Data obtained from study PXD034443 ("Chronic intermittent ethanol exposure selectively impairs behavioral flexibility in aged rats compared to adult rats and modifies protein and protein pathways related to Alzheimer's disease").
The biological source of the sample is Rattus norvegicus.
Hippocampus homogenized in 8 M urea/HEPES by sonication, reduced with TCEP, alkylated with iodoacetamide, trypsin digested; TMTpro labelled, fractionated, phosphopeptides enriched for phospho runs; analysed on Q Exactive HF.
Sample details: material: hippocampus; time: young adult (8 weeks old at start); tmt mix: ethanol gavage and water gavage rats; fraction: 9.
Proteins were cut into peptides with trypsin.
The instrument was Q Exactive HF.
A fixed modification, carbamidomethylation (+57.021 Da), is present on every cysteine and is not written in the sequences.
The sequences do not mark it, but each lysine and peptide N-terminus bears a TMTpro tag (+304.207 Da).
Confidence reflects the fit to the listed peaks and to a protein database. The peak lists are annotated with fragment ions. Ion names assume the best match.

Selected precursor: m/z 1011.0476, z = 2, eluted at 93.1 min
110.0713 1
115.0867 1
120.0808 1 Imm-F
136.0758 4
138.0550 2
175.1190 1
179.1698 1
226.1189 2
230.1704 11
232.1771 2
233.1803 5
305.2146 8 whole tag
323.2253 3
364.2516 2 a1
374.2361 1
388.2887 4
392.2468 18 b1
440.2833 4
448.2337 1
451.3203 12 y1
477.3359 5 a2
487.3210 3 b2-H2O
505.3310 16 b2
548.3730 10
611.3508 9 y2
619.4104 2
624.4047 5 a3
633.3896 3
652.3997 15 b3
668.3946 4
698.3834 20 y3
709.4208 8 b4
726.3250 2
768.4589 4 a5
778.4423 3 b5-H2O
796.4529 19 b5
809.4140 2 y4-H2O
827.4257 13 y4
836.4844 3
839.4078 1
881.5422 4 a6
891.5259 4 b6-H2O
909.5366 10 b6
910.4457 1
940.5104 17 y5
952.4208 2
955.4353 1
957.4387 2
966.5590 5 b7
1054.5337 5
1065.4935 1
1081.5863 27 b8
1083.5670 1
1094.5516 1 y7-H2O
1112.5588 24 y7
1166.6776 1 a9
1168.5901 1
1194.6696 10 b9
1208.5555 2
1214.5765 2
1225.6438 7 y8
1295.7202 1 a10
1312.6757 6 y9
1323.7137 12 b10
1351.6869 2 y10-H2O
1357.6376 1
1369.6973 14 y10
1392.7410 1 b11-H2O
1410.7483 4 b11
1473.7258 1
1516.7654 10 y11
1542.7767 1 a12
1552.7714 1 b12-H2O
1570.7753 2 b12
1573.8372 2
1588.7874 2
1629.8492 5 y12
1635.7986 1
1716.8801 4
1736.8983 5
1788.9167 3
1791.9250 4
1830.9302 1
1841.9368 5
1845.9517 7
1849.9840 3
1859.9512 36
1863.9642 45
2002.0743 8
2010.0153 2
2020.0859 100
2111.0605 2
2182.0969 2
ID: SLFGSIGDIESCK, almost certain
Modifications: only the fixed ones
Theoretical neutral mass: 2020.0796 Da
Precursor error: +0.5 ppm
Share of listed intensity explained: 51%
Bonds covered: 12 of 12
Source protein: ELAV-like protein (Elavl3, A0A8I6ATM0)
Location: 219-231
Observed mass: 2020.081 Da
Order not shown by the fragments: none